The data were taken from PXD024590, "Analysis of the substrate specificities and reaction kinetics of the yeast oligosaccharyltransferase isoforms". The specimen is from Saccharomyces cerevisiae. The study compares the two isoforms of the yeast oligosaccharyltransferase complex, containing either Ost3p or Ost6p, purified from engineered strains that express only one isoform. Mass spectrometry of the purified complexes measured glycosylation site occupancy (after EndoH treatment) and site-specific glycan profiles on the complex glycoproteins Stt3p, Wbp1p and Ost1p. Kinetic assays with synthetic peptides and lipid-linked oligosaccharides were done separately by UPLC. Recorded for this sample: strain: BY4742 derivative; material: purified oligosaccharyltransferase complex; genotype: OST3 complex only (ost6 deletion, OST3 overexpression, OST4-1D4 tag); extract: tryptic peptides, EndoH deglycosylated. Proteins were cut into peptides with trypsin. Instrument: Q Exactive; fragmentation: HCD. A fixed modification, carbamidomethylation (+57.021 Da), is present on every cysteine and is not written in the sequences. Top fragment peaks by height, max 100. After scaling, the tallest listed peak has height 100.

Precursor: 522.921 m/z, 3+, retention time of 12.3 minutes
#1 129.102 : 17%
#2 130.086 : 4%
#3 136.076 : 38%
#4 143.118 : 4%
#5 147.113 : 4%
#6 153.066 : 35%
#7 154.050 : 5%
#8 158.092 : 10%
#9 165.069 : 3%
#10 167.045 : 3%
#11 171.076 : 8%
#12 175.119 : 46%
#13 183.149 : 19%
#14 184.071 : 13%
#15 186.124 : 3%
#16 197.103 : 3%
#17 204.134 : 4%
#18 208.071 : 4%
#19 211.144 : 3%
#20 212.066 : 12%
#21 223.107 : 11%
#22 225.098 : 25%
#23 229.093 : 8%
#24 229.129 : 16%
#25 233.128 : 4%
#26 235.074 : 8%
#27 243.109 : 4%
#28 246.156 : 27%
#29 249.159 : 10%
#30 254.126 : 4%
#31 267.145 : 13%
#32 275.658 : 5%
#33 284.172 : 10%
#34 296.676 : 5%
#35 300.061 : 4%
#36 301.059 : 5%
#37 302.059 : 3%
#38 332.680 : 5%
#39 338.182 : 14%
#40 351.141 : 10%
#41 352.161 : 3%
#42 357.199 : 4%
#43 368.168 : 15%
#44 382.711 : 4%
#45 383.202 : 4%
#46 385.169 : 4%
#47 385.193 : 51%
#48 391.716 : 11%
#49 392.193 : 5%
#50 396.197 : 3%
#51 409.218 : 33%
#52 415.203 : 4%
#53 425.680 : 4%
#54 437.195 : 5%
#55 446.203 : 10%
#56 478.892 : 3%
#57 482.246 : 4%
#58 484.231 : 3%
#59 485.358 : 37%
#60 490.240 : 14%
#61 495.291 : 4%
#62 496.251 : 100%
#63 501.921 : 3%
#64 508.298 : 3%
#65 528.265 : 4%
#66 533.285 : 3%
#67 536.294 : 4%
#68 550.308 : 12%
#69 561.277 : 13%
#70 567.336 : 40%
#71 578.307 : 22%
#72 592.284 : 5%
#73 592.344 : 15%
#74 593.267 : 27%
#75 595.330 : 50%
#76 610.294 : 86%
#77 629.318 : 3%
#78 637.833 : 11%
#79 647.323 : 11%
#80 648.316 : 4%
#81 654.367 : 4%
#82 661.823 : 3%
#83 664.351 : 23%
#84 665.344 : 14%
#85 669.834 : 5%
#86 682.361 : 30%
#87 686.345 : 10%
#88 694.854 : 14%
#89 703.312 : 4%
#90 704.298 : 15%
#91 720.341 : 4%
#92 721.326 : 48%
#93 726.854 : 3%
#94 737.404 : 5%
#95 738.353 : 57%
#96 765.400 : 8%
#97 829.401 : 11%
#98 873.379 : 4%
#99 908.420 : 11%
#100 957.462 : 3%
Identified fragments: 175.119 y1 | 246.156 y2 | 409.218 y3 | 496.251 y4 | 610.294 y5 | 738.353 y6 | 669.834 y11^2 | 726.854 y12^2 | 229.093 b2 | 385.193 b3 | 482.246 b4 | 595.330 b5 | 682.361 b6 | 829.401 b7 | 415.203 b7^2 | 957.462 b8 | 158.092 y1-NH3 | 229.129 y2-NH3 | 392.193 y3-NH3 | 592.284 y5-H2O | 593.267 y5-NH3 | 720.341 y6-H2O | 721.326 y6-NH3 | 908.420 y8-CH4SO | 637.833 y11-CH4SO^2 | 694.854 y12-CH4SO^2 | 212.066 b2-NH3 | 368.168 b3-NH3 | 578.307 b5-NH3 | 664.351 b6-H2O | 332.680 b6-H2O^2 | 765.400 b7-CH4SO | 357.199 a3 | 567.336 a5 | 654.367 a6 | 183.149 internal PI-CO | 211.144 internal PI | 235.074 internal SM[Oxidation] | 243.109 internal QN | 136.076 immonium Y
Proposed peptides: {"NNRPISM[Oxidation]QNSYAR": 0.99}
Formula: C63H103N23O22S
Monoisotopic mass: 1565.7369 Da
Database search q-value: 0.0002
Source protein: 1-phosphatidylinositol 3-phosphate 5-kinase FAB1 (FAB1, P34756)
Position in protein: 170-182
Taxon: Saccharomyces cerevisiae
Observed mass: 1565.741 Da